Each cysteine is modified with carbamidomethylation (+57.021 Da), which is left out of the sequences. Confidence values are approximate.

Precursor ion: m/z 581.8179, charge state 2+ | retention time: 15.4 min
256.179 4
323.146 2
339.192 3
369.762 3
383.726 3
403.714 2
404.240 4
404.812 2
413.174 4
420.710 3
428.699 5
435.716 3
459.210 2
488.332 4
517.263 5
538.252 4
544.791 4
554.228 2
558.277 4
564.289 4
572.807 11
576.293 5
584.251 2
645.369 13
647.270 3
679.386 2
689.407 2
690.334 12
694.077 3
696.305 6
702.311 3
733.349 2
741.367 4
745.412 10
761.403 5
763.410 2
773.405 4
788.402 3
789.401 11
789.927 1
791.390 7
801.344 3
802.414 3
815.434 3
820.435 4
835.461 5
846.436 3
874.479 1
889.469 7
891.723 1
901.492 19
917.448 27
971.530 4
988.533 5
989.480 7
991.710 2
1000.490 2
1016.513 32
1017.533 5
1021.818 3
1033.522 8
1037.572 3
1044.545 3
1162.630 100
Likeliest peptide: GNRFTNVQVK
ID confidence: 98%
Alternative assignments: none
Theoretical neutral mass: 1161.6255 Da
Intensity explained: 52%
Backbone bonds with an ion: 6 of 9
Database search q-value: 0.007
Measured neutral mass: 1161.621 Da
Residues whose order the peaks leave open: G1-R3, F4-T5
Fragment assignments:
256.179 4 n/a
323.146 2 n/a
339.192 3 n/a
369.762 3 n/a
383.726 3 n/a
403.714 2 n/a
404.240 4 n/a
404.812 2 n/a
413.174 4 n/a
420.710 3 n/a
428.699 5 n/a
435.716 3 n/a
459.210 2 n/a
488.332 4 n/a
517.263 5 n/a
538.252 4 n/a
544.791 4 y9-NH3++
554.228 2 n/a
558.277 4 b5-H2O
564.289 4 n/a
572.807 11 prec-H2O++
576.293 5 b5
584.251 2 n/a
645.369 13 n/a
647.270 3 n/a
679.386 2 n/a
689.407 2 n/a
690.334 12 b6
694.077 3 n/a
696.305 6 n/a
702.311 3 n/a
733.349 2 n/a
741.367 4 n/a
745.412 10 n/a
761.403 5 a7
763.410 2 n/a
773.405 4 n/a
788.402 3 n/a
789.401 11 b7
789.927 1 n/a
791.390 7 n/a
801.344 3 n/a
802.414 3 n/a
815.434 3 n/a
820.435 4 n/a
835.461 5 y7
846.436 3 n/a
874.479 1 n/a
889.469 7 n/a
891.723 1 n/a
901.492 19 n/a
917.448 27 b8
971.530 4 n/a
988.533 5 a9
989.480 7 n/a
991.710 2 n/a
1000.490 2 n/a
1016.513 32 b9
1017.533 5 n/a
1021.818 3 n/a
1033.522 8 n/a
1037.572 3 n/a
1044.545 3 n/a
1162.630 100 prec

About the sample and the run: The peptides come from proteins digested with trypsin. For these measurements the instrument was timsTOF Pro.